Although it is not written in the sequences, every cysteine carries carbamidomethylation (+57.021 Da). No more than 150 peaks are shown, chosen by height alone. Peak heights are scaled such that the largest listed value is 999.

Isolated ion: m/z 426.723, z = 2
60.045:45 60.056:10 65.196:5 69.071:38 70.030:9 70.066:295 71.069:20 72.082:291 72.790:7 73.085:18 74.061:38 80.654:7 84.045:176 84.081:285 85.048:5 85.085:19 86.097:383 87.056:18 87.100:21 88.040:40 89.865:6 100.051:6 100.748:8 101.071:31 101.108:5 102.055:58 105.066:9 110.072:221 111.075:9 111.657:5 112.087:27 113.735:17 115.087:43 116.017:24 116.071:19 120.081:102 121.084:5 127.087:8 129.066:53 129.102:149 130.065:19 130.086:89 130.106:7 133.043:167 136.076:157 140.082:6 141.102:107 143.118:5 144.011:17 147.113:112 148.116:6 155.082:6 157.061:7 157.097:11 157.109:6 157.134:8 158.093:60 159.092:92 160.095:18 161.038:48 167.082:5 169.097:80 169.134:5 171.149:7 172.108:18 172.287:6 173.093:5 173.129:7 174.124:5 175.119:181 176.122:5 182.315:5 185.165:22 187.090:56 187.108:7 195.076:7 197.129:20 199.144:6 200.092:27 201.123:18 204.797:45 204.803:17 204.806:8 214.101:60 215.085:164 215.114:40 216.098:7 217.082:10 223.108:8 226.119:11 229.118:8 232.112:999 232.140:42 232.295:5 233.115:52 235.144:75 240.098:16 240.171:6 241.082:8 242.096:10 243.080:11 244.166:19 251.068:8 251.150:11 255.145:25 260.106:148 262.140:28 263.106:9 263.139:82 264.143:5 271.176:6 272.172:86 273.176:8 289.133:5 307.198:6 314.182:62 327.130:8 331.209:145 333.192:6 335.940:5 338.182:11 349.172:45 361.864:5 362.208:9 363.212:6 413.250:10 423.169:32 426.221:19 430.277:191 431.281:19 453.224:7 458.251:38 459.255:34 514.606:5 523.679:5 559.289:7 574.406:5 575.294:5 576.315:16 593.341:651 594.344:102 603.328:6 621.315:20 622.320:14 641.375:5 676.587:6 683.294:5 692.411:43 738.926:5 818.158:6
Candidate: CVYVVGR
Reliability: confident
Monoisotopic mass: 851.4324 Da | Bonds covered: 6 of 6 | Precursor neutral mass: 851.431 Da | Residues the ladder does not order: none
Interpreted peaks: 175.12 -> y1; 232.14 -> y2; 331.21 -> y3; 430.28 -> y4; 593.34 -> y5; 692.41 -> y6; 260.11 -> b2; 423.17 -> b3; 157.11 -> y1-18; 158.09 -> y1-17; 215.11 -> y2-17; 314.18 -> y3-17; 413.25 -> y4-17; 576.32 -> y5-17; 242.10 -> b2-18; 133.04 -> a1; 232.11 -> a2; 129.10 -> internal VG-28; 157.10 -> internal VG; 171.15 -> internal VV-28; 199.14 -> internal VV; 235.14 -> internal VY-28; 263.14 -> internal VY; 362.21 -> internal VYV; 72.08 -> imm. V; 112.09 -> imm. R-17; 136.08 -> imm. Y; 73.09 -> imm. V+i; 130.11 -> internal VG-28+i; 176.12 -> y1+i; 233.12 -> a2+i; 264.14 -> internal VY+i; 431.28 -> y4+i; 594.34 -> y5+i

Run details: Digestion enzyme: trypsin. Spectra from Q Exactive.